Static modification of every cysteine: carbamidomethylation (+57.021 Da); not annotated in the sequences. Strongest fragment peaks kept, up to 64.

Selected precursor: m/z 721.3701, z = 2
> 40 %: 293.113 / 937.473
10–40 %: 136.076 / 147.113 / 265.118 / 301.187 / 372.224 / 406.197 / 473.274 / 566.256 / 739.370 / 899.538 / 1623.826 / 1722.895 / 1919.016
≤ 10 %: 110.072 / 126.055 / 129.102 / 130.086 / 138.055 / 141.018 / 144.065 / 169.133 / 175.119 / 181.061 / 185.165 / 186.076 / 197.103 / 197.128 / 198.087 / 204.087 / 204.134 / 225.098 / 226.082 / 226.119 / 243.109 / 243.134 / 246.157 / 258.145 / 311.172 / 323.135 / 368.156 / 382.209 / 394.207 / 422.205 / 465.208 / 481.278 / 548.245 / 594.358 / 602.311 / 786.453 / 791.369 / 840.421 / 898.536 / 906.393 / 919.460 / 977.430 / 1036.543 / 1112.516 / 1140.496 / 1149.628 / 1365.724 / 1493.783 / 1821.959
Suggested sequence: YELVPTHETPQK
P(correct): 0.99
Mods: none | Chemical formula: C65H100N16O21 | Monoisotopic mass: 1440.7249 Da | Matched intensity: 59% | Cleavages seen: 8 of 11 | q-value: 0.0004 | Observed mass: 1440.726 Da | Order taken from the database: Y1-E2, P5-T6, P10-Q11
Matched peaks: 293.113 is b2 | 937.473 is y8 | 406.197 is b3 | 136.076 is imm Y | 265.118 is a2 | 566.256 is PTHET internal | 372.224 is y3 | 473.274 is y4 | 739.370 is y6 | 147.113 is y1 | 110.072 is imm H | 129.102 is y1-H2O | 169.133 is VP-CO internal | 919.460 is y8-H2O | 1036.543 is y9 | 465.208 is PTHE internal | 130.086 is y1-NH3 | 197.128 is VP internal | 226.119 is PQ internal | 243.134 is EL internal | 258.145 is y2-NH3 | 1149.628 is y10 | 840.421 is b7 | 368.156 is THE internal

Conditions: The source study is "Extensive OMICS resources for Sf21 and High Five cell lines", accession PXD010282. The study covers Spodoptera frugiperda and Trichoplusia ni. Experimental condition: strain: Sf21; material: cells; extract: tryptic peptides, high pH reversed-phase prefractionated; method: MaxQuant Andromeda peak list, HCD FTMS. Enzymatic digestion was performed using trypsin. Multiply charged fragments may be listed at their singly charged m/z, since the data were charge-deconvoluted.